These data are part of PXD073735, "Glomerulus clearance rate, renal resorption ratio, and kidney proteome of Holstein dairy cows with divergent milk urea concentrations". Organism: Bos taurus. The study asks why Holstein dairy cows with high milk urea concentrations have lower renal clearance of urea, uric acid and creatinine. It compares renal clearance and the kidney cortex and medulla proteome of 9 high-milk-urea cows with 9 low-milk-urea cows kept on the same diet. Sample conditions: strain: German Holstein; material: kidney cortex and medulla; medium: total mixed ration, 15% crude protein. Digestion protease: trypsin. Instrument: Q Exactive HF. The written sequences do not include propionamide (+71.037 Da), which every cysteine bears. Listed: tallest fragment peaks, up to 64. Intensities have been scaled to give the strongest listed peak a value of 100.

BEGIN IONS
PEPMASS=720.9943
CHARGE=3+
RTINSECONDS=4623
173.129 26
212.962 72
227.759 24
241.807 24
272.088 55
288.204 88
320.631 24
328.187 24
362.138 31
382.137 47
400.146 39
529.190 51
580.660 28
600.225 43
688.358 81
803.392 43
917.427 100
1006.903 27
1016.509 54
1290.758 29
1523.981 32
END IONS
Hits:
1. [Formyl]-DQQEAALVDM[Oxidation]VNDGVEDLR, probability 0.90
Calculated monoisotopic mass: 2159.9641 Da
Share of listed intensity explained: 70%
Neutral mass: 2159.961 Da
Residues whose order the peaks leave open: D1-Q2, A6-M10, G14-D17, L18-R19
Identified fragments: 288.20 [y(2)], 688.36 [y(6)], 803.39 [y(7)], 917.43 [y(8)], 1016.51 [y(9)], 272.09 [b(2)], 400.15 [b(3)], 529.19 [b(4)], 600.23 [b(5)], 382.14 [b(3)-18], 328.19 [int LVD], 362.14 [int VDM[Oxidation]]